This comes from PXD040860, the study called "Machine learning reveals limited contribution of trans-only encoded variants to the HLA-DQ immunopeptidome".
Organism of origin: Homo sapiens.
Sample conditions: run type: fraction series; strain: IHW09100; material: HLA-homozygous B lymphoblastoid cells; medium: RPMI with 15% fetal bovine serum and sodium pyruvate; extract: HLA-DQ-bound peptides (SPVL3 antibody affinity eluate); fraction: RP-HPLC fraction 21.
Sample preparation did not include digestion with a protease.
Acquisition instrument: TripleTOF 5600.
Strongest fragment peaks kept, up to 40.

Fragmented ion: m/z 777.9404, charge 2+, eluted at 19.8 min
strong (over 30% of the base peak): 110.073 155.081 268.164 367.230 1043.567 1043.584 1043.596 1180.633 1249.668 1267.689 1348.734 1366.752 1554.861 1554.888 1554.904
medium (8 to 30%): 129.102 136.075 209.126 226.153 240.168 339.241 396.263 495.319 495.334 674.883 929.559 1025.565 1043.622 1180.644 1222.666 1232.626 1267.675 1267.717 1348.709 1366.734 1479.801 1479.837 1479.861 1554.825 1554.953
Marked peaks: 110.07 [immonium H], 136.08 [immonium Y], 155.08 [internal PG], 209.13 [b2-NH3], 226.15 [b2], 268.16 [internal PGI], 367.23 [internal PGIV], 396.26 [b4], 495.33 [b5], 674.88 [b13-H2O²⁺], 929.56 [b9], 1025.57 [b10-H2O], 1043.58 [b10], 1180.64 [b11], 1249.67 [b12-H2O], 1267.68 [b12], 1348.73 [b13-H2O], 1366.75 [b13], 1479.84 [b14], 1554.86 [parent]
Best hit: KPGIVYASLNHSVIG (prob. 0.99)
Modified residues: none | Formula: C71H115N19O20 | Monoisotopic mass: 1553.8566 Da | Explained intensity: 57% | Taxon: Homo sapiens | Observed mass: 1553.866 Da | Order not shown by the fragments: K1-P2, G3-I4, Y6-L9